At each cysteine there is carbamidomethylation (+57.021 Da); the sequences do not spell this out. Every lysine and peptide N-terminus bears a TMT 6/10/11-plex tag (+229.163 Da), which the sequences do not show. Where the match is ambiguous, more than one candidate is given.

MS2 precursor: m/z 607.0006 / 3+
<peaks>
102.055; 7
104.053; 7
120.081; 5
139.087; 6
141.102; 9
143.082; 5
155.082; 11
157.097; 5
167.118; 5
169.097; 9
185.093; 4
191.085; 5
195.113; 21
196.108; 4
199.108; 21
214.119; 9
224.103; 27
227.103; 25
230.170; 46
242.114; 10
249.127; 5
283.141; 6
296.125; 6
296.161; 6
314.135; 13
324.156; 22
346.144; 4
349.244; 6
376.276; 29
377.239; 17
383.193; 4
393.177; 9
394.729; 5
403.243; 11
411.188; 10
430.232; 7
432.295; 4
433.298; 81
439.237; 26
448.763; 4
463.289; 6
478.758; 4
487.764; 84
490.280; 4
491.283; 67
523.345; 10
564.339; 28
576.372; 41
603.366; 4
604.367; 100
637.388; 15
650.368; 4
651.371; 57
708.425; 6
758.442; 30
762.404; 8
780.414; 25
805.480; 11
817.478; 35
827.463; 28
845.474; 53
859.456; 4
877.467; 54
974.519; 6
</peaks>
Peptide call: FNLPGSPPESMGK [firm, 99%]
Mods: only the fixed ones
Calculated monoisotopic mass: 1817.9752 Da
Precursor mass error: +2.6 ppm
Bond coverage: 11 of 12
Protein match: Rab GDP dissociation inhibitor (GDI2, A0A669DZS6)
Location: 54-66
Measured neutral mass: 1817.980 Da
Ions assigned: 604.37 -> b3, 487.76 -> y7²⁺, 433.30 -> y2, 491.28 -> b2, 651.37 -> y4, 877.47 -> y6, 845.47 -> b6, 230.17 -> intact tag, 576.37 -> a3, 817.48 -> a6, 758.44 -> b5, 376.28 -> y1, 564.34 -> y3, 827.46 -> b6-H2O, 224.10 -> PGS-H2O internal, 439.24 -> y6²⁺, 227.10 -> PE internal, 780.41 -> y5, 324.16 -> PPE internal, 199.11 -> PE-CO internal, 195.11 -> PP internal, 377.24 -> b1, 314.14 -> PES internal, 155.08 -> PG internal, 411.19 -> SPPE internal, 242.11 -> PGS internal, 762.40 -> y5-H2O, 104.05 -> imm. M, 102.06 -> imm. E, 430.23 -> y6-H2O²⁺, 349.24 -> a1, 974.52 -> y7, 463.29 -> a2, 296.13 -> PES-H2O internal, 167.12 -> PP-CO internal, 120.08 -> imm. F, 157.10 -> SP-CO internal, 859.46 -> y6-H2O, 478.76 -> y7-H2O²⁺, 185.09 -> SP internal

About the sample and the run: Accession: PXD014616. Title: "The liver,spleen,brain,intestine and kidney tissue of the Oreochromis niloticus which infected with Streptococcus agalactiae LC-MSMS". The biological source of the sample is Oreochromis niloticus niloticus. The sample: fraction: 5. Protease for the digest: trypsin. Acquisition details: instrument Q Exactive, fragmentation HCD.